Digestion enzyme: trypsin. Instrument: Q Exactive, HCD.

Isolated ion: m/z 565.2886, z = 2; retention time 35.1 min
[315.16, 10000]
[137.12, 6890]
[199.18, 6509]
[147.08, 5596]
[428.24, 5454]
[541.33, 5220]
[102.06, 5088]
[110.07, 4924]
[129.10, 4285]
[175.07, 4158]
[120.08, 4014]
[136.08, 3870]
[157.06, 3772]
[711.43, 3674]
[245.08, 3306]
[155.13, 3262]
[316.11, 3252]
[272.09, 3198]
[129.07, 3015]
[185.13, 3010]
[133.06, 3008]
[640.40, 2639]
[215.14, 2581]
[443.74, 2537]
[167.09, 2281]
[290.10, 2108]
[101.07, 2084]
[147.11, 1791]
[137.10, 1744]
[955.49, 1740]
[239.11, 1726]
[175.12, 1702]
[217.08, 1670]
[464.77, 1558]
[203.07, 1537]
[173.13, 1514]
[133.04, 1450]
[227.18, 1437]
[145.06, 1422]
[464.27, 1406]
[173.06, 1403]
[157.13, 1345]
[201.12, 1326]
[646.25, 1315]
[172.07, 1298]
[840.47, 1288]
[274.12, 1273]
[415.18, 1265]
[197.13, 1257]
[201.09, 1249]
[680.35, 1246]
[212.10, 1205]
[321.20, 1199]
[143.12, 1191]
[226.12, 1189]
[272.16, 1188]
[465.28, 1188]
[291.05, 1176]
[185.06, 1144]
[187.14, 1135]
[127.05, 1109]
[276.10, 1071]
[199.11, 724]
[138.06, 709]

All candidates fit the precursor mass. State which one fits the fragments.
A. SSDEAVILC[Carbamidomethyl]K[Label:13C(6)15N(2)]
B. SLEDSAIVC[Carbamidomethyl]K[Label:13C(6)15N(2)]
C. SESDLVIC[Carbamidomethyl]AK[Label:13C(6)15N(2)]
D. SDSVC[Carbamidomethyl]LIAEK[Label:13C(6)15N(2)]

Candidate A. Matched b and y ions per candidate: 9 for A, 3 for B, 3 for C and 5 for D.

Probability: 0.99
Matched peaks: 315.16 is y2, 137.12 is y1-H2O, 147.08 is a2, 428.24 is y3, 541.33 is y4, 102.06 is E immonium, 175.07 is b2, 157.06 is b2-H2O, 711.43 is y6, 155.13 is y1, 316.11 is int(DEA), 272.09 is b3-H2O, 640.40 is y5, 290.10 is b3, 133.04 is C(cam) immonium, 840.47 is y7, 415.18 is int(DEAV)